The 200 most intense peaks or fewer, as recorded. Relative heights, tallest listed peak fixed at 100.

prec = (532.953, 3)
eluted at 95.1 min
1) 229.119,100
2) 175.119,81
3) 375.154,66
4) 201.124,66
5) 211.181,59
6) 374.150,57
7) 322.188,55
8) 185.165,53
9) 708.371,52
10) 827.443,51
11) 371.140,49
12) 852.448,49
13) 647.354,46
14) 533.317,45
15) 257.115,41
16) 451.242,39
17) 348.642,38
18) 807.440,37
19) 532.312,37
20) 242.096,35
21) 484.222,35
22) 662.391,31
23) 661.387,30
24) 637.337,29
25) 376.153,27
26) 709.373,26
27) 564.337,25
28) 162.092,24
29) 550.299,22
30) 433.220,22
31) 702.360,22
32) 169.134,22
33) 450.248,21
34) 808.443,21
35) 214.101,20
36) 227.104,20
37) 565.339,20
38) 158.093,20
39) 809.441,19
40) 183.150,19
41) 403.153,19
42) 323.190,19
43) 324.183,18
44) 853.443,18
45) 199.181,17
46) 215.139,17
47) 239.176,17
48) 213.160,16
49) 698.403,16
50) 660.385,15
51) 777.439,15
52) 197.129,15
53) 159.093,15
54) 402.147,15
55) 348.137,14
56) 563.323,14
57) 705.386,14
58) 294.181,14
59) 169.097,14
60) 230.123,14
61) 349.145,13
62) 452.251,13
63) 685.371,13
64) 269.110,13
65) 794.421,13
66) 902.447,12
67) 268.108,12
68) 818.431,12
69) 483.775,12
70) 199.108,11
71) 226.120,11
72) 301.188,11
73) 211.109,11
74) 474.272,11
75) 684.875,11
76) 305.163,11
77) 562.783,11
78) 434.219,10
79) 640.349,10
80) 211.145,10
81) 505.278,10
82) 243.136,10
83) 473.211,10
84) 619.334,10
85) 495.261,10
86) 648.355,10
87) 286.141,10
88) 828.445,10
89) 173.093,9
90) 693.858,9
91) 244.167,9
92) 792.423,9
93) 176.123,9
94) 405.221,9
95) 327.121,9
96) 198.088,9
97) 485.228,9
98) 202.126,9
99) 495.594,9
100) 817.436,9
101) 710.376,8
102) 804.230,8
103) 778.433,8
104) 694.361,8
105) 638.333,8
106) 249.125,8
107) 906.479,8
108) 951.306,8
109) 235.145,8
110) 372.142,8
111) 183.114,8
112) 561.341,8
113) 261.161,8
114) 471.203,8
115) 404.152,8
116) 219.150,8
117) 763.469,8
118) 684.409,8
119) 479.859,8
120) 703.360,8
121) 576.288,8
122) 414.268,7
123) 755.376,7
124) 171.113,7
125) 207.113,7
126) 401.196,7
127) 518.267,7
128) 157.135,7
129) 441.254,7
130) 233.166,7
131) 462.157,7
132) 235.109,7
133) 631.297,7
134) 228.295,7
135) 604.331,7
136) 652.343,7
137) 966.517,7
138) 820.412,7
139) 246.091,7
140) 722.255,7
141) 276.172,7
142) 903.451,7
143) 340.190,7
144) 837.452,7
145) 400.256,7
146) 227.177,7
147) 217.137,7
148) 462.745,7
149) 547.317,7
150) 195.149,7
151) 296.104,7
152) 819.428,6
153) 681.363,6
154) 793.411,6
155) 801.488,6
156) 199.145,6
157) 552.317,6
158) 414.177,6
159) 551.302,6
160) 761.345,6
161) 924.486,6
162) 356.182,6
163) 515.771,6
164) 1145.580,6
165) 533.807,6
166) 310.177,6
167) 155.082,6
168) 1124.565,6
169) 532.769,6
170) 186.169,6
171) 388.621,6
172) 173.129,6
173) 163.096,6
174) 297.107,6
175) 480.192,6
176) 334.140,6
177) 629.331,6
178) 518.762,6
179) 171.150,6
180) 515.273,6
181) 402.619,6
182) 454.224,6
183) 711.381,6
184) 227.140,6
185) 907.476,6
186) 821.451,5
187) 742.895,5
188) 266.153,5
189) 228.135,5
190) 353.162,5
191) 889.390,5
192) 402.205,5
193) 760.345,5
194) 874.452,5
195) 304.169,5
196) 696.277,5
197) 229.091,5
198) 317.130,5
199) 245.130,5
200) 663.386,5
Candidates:
1) LPELNKFDAQFFK (high)
Mods: none
Molecular formula: C77H113N17O20
Calculated monoisotopic mass: 1595.8348 Da
Explained intensity: 5%
Cleavages seen: 9 of 12
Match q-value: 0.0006
Neutral mass: 1595.837 Da
Annotated peaks: 183.150: a2+, 211.145: b2+, 276.172: y2-H2O+, 294.181: y2+, 340.190: b3+, 441.254: y3+, 495.261: y12+++, 495.594: y12+++ M+1, 515.771: y8++, 551.302: y4-H2O+, 640.349: y5+, 652.343: b11++, 693.858: y11++, 694.361: y11++ M+1, 755.376: y6+, 902.447: y7+, 903.451: y7+ M+1

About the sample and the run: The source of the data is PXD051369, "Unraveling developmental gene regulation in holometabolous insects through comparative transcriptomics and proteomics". The sample was sourced from Bombyx mori. Experimental condition: material: whole animal; time: pupa, day 3 post-pupation; stage: pupa. Digestion was done with trypsin. The spectra come from Orbitrap Exploris 480, and fragmentation was by HCD.